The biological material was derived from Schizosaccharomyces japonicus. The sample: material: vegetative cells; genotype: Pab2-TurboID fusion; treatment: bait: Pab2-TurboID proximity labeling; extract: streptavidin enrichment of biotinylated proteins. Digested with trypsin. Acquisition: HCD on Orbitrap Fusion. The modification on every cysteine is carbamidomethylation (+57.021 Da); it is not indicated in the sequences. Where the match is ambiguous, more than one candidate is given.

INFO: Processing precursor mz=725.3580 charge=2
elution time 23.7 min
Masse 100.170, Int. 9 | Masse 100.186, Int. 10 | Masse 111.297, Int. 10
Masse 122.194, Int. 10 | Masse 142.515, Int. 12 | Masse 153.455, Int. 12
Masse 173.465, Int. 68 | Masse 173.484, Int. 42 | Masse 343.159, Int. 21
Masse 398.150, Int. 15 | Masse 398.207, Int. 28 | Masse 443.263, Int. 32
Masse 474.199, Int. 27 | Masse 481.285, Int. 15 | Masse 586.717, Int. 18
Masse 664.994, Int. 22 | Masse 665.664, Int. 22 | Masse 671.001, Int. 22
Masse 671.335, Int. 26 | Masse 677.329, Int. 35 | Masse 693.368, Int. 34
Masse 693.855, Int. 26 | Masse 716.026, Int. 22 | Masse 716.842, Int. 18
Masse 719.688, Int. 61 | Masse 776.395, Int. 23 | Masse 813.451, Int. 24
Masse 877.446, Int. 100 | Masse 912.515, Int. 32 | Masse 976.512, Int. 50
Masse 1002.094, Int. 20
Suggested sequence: PGSTMVTVSM(ox)PAGAK
Probability correct: 0.90
Mods: oxidation on M10
Formula: C60H104N16O21S2
Explained intensity: 42%
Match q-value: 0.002
Protein match: alcohol dehydrogenase (SJAG_01414, B6K422)
Location: 264-278
Organism: Schizosaccharomyces japonicus
Order not shown by the fragments: P1-T4, S9-M10, P11-K15
Ions assigned: y5 443.263 | y7 +SM(ox) 677.329 | y8 +V 776.395 | y9 +T 877.446 | y10 +V 976.512 | b4 343.159 | b5 +M 474.199 | y9-64 813.451 | y10-64 912.515 | prec-17^2+ 716.842